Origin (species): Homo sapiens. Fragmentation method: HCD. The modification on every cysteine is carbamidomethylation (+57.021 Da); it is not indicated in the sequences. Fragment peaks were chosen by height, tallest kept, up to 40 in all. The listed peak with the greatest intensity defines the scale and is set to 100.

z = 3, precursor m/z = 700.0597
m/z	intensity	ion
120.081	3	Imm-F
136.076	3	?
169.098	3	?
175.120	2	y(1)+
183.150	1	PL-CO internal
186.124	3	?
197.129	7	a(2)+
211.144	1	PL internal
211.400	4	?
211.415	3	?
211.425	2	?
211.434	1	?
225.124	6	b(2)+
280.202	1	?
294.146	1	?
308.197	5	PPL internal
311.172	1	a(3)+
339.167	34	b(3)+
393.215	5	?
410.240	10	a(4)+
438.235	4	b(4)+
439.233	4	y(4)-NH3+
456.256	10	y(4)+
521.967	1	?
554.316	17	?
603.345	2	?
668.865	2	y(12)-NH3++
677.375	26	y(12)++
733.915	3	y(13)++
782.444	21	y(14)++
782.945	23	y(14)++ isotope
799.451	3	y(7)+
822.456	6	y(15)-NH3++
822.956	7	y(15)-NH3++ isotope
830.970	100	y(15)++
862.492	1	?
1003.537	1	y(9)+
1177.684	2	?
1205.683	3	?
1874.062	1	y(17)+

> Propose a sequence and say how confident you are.
(-17.03)-QLNVPPLPPRGFPFVPPSR
Assignment confidence: high, 99%

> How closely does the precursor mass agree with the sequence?
We calculate m/z 700.0581, so the error is +2.3 ppm.

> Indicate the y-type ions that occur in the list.
y1, y4, y7, y9, y12, y13, y14, y15 and y17.

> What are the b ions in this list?
b2, b3 and b4.